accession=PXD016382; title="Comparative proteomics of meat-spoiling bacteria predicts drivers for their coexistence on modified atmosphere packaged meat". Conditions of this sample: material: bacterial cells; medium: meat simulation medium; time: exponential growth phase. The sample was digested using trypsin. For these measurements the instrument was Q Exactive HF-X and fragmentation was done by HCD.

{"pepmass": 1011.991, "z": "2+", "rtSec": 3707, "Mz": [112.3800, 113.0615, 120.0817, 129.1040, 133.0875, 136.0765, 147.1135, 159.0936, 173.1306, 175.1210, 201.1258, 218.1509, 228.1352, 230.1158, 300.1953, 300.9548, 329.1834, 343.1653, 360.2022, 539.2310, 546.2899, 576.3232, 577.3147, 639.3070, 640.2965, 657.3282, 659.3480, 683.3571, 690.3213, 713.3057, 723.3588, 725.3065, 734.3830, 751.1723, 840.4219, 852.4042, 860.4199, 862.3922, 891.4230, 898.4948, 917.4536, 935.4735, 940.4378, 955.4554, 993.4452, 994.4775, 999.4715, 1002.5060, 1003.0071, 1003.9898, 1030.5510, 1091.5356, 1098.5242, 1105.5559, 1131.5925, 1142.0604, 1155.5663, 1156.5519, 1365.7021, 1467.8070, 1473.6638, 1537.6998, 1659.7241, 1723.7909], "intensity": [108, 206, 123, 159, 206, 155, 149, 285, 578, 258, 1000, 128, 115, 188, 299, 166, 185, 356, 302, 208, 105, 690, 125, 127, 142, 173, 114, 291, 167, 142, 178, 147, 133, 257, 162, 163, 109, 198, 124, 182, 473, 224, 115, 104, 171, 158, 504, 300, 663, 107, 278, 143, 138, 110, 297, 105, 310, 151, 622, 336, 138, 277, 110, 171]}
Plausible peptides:
* TVVWN[Ammonia-loss]GPMGVFEM[Oxidation]PNFAK [70%]
Observed mass: 2021.967 Da
Labelled peaks: immonium F 120.0817 | y1-H2O 129.1040 | y1 147.1135 | immonium W 159.0936 | a2 173.1306 | b2 201.1258 | y2 218.1509 | b3 300.1953 | y5 576.3232 | y6 723.3588 | y7 852.4042 | y15(2+) 862.3922 | y8-CH4SO 935.4735 | y8 999.4715 | y10 1155.5663 | y14 1537.6998 | y15 1723.7909